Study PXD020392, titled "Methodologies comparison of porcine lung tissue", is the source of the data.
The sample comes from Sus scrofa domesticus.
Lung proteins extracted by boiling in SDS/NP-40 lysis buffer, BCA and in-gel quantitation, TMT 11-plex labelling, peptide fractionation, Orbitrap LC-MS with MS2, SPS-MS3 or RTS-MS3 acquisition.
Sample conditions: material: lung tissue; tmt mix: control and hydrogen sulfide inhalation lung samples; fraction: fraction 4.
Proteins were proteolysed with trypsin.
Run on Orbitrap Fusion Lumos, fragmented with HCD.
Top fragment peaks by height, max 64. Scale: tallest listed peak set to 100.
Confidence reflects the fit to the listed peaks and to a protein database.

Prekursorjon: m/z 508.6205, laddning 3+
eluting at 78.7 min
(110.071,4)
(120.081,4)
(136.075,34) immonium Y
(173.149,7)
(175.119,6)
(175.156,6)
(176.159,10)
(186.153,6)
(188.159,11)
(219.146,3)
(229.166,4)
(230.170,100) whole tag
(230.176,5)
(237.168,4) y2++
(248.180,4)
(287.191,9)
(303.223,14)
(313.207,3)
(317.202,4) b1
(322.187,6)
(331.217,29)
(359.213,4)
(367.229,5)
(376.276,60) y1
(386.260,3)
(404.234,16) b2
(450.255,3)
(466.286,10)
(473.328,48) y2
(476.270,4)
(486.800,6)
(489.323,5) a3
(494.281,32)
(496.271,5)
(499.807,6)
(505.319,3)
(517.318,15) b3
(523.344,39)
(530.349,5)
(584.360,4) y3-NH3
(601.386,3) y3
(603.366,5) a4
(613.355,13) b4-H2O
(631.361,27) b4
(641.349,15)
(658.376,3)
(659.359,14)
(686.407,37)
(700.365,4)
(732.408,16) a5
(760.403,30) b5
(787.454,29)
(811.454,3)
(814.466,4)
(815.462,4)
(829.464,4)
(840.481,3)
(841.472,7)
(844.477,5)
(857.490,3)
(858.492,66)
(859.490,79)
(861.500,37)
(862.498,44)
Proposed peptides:
1. (tmt)-SSLNEYQPK(tmt) (0.99)
Elemental formula: C62[13C]8H112N14[15N]2O21
Calculated mass: 1522.8397 Da
Cleavages seen: 8 of 8
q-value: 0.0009
Stretches of unproven order: none